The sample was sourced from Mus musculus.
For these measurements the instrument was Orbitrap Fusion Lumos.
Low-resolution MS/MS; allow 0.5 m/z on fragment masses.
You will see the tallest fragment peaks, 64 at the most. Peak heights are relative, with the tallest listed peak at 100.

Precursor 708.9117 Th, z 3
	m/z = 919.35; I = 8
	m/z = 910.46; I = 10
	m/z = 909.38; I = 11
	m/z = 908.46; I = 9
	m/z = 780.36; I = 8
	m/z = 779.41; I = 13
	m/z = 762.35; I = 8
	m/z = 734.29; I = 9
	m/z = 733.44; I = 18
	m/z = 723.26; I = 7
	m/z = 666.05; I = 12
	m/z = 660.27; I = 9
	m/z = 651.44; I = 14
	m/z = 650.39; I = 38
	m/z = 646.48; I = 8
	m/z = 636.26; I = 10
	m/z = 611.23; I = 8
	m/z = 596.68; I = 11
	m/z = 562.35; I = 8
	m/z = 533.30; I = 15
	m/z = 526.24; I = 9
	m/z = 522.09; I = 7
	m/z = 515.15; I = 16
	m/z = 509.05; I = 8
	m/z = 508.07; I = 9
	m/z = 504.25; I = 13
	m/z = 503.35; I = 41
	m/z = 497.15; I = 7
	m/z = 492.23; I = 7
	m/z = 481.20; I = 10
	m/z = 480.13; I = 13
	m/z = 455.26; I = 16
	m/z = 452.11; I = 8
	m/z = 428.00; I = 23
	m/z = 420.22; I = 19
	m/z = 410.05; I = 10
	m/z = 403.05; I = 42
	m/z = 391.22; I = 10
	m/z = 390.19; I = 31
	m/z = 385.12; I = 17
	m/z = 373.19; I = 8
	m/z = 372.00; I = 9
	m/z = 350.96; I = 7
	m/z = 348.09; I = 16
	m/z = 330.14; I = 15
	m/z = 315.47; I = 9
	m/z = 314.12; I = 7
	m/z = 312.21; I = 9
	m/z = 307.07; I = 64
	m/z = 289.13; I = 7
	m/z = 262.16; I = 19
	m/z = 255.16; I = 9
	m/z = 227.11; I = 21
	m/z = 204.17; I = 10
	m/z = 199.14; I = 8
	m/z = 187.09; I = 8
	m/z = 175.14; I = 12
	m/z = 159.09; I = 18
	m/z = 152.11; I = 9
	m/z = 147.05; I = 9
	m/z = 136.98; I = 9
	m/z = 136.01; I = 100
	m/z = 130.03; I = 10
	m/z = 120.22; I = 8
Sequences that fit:
  VNS[+79.9663]S[+79.9663]GESGGES[+79.9663]DEFLQSR (prob. 0.50)
  VNSS[+79.9663]GES[+79.9663]GGES[+79.9663]DEFLQSR (prob. 0.20)
  VNS[+79.9663]SGES[+79.9663]GGES[+79.9663]DEFLQSR (prob. 0.20)
  VNS[+79.9663]S[+79.9663]GES[+79.9663]GGESDEFLQSR (prob. 0.10)
Protein: Eukaryotic translation initiation factor 5B (Eif5b, Q05D44); Protein positions: 181-198; Taxon: Mus musculus
Assignments for the leading candidate:
120.22,imm. F
175.14,y1
262.16,y2
390.19,y3
391.22,y3 iso1
503.35,y4
504.25,y4 iso1
636.26,b6-H3PO4
650.39,y5
651.44,y5 iso1
723.26,b7-H3PO4
762.35,y6-NH3
779.41,y6